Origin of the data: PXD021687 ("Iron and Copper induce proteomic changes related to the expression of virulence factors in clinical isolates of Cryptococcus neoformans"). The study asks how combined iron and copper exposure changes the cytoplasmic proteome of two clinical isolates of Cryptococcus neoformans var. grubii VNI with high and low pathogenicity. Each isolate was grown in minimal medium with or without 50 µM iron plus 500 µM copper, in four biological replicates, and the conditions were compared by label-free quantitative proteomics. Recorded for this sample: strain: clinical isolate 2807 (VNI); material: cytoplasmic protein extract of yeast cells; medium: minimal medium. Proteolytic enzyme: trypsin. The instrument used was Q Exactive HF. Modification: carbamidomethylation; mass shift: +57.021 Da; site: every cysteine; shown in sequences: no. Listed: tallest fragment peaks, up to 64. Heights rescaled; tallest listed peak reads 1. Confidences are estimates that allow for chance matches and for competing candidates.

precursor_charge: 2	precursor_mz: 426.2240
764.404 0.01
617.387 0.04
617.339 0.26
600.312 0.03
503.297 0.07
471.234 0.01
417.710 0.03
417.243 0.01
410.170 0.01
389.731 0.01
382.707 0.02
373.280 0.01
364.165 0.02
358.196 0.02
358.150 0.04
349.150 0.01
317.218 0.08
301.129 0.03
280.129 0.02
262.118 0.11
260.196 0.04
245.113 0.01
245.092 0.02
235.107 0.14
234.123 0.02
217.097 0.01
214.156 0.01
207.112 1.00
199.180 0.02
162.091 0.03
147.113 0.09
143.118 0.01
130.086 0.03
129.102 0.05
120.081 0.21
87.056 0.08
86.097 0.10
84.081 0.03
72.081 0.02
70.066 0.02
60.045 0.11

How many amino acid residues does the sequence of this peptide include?
Peptide length = 7 residues.

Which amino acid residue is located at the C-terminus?
That is lysine (K).

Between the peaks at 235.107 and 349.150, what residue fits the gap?
The step is 114.043; asparagine (N) has residue mass 114.043 and matches it.

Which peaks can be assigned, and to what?
60.045: a1
84.081: K-NH3 immonium
86.097: L/I immonium
87.056: N immonium
120.081: F immonium
129.102: y1-H2O
130.086: y1-NH3
147.113: y1
207.112: a2
217.097: b2-H2O
234.123: int. FN-CO
235.107: b2
260.196: y2
262.118: int. FN
301.129: int. NW
317.218: y3
349.150: b3
358.150: int. NWG
382.707: y6²⁺
417.710: prec-NH3²⁺
471.234: int. NWGL
503.297: y4
600.312: y5-NH3
617.339: y5
764.404: y6

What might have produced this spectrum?
SFNWGLK
Estimated confidence: confident, 99%
Other possibilities: -

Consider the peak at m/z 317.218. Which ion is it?
Peak at m/z 317.218, assigned y3: the last 3 residues (GLK), charge 1+.